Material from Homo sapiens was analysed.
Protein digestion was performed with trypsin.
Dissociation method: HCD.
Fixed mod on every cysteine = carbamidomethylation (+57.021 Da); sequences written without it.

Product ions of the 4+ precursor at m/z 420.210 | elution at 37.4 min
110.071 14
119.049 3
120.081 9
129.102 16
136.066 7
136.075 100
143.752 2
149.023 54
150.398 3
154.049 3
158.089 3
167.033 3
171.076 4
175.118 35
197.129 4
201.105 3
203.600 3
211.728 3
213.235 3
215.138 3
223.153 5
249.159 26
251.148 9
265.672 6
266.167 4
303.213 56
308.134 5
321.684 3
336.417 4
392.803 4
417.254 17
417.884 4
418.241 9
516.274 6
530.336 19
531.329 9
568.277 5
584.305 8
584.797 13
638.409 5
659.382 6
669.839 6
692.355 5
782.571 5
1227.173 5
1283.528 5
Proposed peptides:
  LYSM[+15.9949]HLEEEINKR	confident
Modified residues: oxidation on M4
Chemical formula: C72H116N20O24S
Share of listed intensity explained: 59%
Protein: Peptide chain release factor 1-like, mitochondrial (MTRF1L, Q9UGC7)
Species: Homo sapiens
Measured neutral mass: 1676.811 Da
Matched peaks:
y1	175.118
y2	303.213
y3	417.254
y4	530.336
y4^2	265.672
y5	659.382
y9^2	584.305
y1-NH3	158.089
y5-NH3^2	321.684
a2	249.159
HL-CO internal	223.153
HL internal	251.148
immonium H	110.071
immonium Y	136.075